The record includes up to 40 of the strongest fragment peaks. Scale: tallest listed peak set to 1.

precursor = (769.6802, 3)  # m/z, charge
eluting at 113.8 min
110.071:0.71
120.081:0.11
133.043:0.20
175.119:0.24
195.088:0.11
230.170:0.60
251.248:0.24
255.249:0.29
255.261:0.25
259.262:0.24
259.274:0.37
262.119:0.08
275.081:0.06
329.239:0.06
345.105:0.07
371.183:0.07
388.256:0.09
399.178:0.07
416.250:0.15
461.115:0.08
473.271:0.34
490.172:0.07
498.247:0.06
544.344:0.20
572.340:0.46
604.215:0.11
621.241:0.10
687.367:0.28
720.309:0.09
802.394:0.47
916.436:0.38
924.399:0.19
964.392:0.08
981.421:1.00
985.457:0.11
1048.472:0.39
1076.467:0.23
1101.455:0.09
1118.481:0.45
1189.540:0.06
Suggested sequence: [TMT6plex]-WGVN[Deamidated]DNC[Carbamidomethyl]IHGGFVNC[Carbamidomethyl]GDR, 0.99
Mods: a TMT 6/10/11-plex tag on the N-terminus, deamidation on N4, carbamidomethylation on C7 and carbamidomethylation on C15
Formula: C94[13C]4H144N29[15N]O31S2
Bonds covered: 13 of 17
Fragment ions: 110.071: imm. H; 120.081: imm. F; 133.043: imm. C(cam); 175.119: y1+; 195.088: internal-HG; 230.170: whole tag; 262.119: internal-GGF; 275.081: internal-NC[Carbamidomethyl]; 345.105: internal-N[Deamidated]DN; 388.256: a1+; 399.178: internal-HGGF; 416.250: b1+; 473.271: b2+; 490.172: y4-NH3+; 544.344: a3+; 572.340: b3+; 604.215: y5-NH3+; 621.241: y5+; 687.367: b4+; 720.309: y6+; 802.394: b5+; 916.436: b6+; 924.399: y8+; 964.392: y9-NH3+; 981.421: y9+; 1048.472: a7+; 1076.467: b7+; 1101.455: y10-NH3+; 1118.481: y10+

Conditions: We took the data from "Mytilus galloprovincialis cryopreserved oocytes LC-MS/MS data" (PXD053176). The biological material was derived from Mytilus galloprovincialis. The digesting enzyme was trypsin. The spectra were recorded on LTQ Orbitrap Elite.